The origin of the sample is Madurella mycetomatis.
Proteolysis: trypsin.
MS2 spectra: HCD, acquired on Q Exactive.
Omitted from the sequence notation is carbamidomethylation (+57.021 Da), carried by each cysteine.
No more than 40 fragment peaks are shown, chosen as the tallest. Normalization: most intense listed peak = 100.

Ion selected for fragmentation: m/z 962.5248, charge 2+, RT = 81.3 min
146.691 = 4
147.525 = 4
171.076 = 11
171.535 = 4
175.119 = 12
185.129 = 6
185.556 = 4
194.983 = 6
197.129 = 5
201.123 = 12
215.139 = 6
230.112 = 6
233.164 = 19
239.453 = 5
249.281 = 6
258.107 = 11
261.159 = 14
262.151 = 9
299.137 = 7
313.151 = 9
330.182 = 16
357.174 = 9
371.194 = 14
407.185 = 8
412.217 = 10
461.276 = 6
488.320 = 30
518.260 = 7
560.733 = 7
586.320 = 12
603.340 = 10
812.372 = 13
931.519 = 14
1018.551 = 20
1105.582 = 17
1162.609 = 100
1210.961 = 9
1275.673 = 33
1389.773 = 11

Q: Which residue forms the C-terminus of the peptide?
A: R (arginine).

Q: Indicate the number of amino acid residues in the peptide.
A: A total of 18 residues.

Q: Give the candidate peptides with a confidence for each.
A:
* FLSTSLIGSSTVQDLLSR: 99%

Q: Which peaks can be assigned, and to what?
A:
175.12  y1
201.12  LS internal
233.16  a2
261.16  b2
262.15  y2
330.18  b3-H2O
357.17  QDL internal
488.32  y4
518.26  b5-H2O
586.32  y5-NH3
603.34  y5
931.52  y8
1018.55  y9
1105.58  y10
1162.61  y11